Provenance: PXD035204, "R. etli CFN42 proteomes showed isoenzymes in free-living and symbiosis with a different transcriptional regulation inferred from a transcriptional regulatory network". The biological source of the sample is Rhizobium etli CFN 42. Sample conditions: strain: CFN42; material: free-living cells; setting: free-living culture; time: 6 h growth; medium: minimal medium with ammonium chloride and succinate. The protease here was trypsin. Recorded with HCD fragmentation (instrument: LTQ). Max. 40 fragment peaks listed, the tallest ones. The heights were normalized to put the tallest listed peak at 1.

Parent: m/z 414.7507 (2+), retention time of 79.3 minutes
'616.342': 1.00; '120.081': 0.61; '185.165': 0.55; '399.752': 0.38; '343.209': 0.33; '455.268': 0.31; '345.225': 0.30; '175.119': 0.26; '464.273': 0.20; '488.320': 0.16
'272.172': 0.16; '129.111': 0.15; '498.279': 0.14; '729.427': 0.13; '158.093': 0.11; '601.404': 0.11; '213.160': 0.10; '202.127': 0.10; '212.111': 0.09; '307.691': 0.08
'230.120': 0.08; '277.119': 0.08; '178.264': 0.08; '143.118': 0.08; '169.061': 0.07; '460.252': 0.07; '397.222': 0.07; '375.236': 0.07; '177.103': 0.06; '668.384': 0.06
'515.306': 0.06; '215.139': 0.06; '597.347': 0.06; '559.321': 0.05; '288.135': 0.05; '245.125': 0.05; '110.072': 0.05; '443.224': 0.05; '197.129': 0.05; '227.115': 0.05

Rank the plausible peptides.
VIGVDGLR (prob. 99%)

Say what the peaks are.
{"y1-NH3+": 158.09, "y1+": 175.12, "a2+": 185.17, "b2+": 213.16, "y3+": 345.23, "y4-NH3+": 443.22, "y4+": 460.25, "y5+": 559.32, "y6+": 616.34, "y7+": 729.43}

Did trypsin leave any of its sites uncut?
There are none.

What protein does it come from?
Oxygen-dependent choline dehydrogenase (betA, Q2KB43), residues 488 to 495.